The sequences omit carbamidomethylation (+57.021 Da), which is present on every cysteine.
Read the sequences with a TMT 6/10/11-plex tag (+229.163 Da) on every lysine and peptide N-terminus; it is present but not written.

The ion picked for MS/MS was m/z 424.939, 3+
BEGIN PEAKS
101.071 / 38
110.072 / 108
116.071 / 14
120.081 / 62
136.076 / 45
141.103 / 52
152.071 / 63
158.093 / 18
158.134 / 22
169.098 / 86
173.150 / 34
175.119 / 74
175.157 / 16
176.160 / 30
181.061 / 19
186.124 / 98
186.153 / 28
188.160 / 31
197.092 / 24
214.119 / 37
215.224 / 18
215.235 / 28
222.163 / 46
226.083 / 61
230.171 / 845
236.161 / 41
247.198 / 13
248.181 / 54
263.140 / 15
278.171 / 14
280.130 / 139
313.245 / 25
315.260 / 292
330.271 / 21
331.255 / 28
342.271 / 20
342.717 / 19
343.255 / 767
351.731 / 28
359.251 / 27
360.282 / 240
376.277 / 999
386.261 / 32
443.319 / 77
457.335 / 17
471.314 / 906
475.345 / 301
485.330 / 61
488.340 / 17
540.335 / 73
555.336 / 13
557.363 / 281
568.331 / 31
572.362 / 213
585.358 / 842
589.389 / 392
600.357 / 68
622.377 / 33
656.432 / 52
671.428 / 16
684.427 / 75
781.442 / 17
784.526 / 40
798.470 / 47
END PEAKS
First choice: IQNVNVK, probability 99%
Theoretical neutral mass: 1271.7967 Da | Bonds covered: 6 of 6 | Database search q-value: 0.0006 | Protein: Protein ELYS (AHCTF1, Q8WYP5) | Taxon: Homo sapiens | Observed mass: 1271.795 Da
Identified fragments:
BEGIN PEAKS
101.071 / 38 = imm(Q)
110.072 / 108 = unknown
116.071 / 14 = unknown
120.081 / 62 = unknown
136.076 / 45 = unknown
141.103 / 52 = unknown
152.071 / 63 = unknown
158.093 / 18 = unknown
158.134 / 22 = unknown
169.098 / 86 = unknown
173.150 / 34 = unknown
175.119 / 74 = unknown
175.157 / 16 = unknown
176.160 / 30 = unknown
181.061 / 19 = unknown
186.124 / 98 = int NV-CO
186.153 / 28 = unknown
188.160 / 31 = unknown
197.092 / 24 = unknown
214.119 / 37 = int NV
215.224 / 18 = unknown
215.235 / 28 = unknown
222.163 / 46 = unknown
226.083 / 61 = unknown
230.171 / 845 = cleaved tag
236.161 / 41 = unknown
247.198 / 13 = unknown
248.181 / 54 = unknown
263.140 / 15 = unknown
278.171 / 14 = unknown
280.130 / 139 = unknown
313.245 / 25 = unknown
315.260 / 292 = a1
330.271 / 21 = unknown
331.255 / 28 = unknown
342.271 / 20 = unknown
342.717 / 19 = unknown
343.255 / 767 = b1
351.731 / 28 = unknown
359.251 / 27 = y1-NH3
360.282 / 240 = unknown
376.277 / 999 = y1
386.261 / 32 = unknown
443.319 / 77 = a2
457.335 / 17 = y2-H2O
471.314 / 906 = b2
475.345 / 301 = y2
485.330 / 61 = unknown
488.340 / 17 = unknown
540.335 / 73 = unknown
555.336 / 13 = unknown
557.363 / 281 = a3
568.331 / 31 = b3-NH3
572.362 / 213 = y3-NH3
585.358 / 842 = b3
589.389 / 392 = y3
600.357 / 68 = unknown
622.377 / 33 = unknown
656.432 / 52 = a4
671.428 / 16 = y4-NH3
684.427 / 75 = b4
781.442 / 17 = b5-NH3
784.526 / 40 = unknown
798.470 / 47 = b5
END PEAKS

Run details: Derived from Homo sapiens. Conditions of this sample: strain: iPSC line with NKX2-1 GFP and SFTPC tdTomato reporters; material: iPSC-derived alveolar epithelial type 2 cells; genotype: doxycycline-inducible KRAS G12D in AAVS1; extract: whole proteome; tmt mix: doxycycline vs vehicle. Enzymatic digestion was performed using trypsin. Instrument for these spectra: Q Exactive HF-X. The software merged each recognised isotope cluster into one peak at charge 1.